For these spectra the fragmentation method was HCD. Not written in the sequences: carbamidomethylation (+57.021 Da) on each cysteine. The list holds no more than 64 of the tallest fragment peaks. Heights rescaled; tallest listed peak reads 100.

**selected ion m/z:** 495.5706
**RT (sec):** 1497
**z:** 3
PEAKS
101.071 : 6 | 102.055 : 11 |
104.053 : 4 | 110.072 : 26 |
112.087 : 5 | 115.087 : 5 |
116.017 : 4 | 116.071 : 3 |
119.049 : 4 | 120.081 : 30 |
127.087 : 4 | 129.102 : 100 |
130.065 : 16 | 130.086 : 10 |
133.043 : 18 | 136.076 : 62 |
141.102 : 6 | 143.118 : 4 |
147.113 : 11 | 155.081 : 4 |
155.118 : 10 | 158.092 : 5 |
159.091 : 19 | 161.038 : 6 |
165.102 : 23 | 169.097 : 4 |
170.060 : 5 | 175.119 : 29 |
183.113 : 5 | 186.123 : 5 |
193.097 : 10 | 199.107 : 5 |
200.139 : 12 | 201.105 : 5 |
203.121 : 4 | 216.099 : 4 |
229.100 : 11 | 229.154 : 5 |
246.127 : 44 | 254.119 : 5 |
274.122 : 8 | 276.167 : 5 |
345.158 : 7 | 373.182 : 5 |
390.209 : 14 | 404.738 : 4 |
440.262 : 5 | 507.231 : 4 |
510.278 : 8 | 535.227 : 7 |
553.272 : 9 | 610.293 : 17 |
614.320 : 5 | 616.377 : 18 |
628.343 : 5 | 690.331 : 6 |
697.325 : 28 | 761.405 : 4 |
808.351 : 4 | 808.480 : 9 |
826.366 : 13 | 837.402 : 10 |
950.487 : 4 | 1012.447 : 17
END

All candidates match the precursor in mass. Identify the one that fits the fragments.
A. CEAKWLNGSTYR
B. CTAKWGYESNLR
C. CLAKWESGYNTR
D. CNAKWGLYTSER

CLAKWESGYNTR (C). b and y ions that find a matching peak: 2 for A, 1 for B, 10 for C and 1 for D.

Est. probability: 99%
What each peak is: 136.076 immonium Y, 246.127 a2+, 175.119 y1+, 697.325 y6+, 159.091 immonium W, 133.043 a1+, 610.293 y5+, 1012.447 y8+, 390.209 y3+, 826.366 y7+, 102.055 immonium E, 553.272 y4+, 274.122 b2+, 345.158 b3+, 373.182 y3-NH3+, 158.092 y1-NH3+, 112.087 immonium R-NH3, 276.167 y2+, 808.351 y7-H2O+